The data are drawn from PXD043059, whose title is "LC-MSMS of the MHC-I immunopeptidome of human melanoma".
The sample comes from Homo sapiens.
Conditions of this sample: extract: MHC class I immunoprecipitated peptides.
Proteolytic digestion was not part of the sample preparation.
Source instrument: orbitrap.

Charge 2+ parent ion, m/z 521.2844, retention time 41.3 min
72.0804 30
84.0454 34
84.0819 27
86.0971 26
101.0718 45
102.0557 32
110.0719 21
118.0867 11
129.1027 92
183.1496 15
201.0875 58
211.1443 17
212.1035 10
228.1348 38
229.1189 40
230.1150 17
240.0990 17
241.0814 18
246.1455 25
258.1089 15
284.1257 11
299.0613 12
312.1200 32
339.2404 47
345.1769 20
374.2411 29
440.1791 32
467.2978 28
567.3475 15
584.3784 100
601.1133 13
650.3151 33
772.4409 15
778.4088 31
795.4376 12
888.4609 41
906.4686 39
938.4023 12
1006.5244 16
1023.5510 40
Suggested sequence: QEAEPLKQV (high)
Formula: C45H76N12O16 | Monoisotopic mass: 1040.5502 Da | Bonds covered: 5 of 8 | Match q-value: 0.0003 | From protein: Cip1-interacting zinc finger protein (CIZ1, Q9ULV3) | Residues: 395-403 | Neutral mass: 1040.554 Da
Explained peaks:
72.0804 → imm V
84.0454 → imm E-H2O
84.0819 → imm K-NH3
86.0971 → imm L/I
101.0718 → a1+
102.0557 → imm E
118.0867 → y1+
183.1496 → int. PL-CO
201.0875 → int. EA
211.1443 → int. PL
228.1348 → y2-H2O+
229.1189 → y2-NH3+
230.1150 → a2+
240.0990 → b2-H2O+
241.0814 → b2-NH3+
246.1455 → y2+
258.1089 → b2+
312.1200 → b3-NH3+
339.2404 → int. PLK
374.2411 → y3+
440.1791 → b4-H2O+
467.2978 → int. PLKQ
567.3475 → y5-NH3+
584.3784 → y5+
650.3151 → b6-H2O+
778.4088 → b7-H2O+
906.4686 → b8-H2O+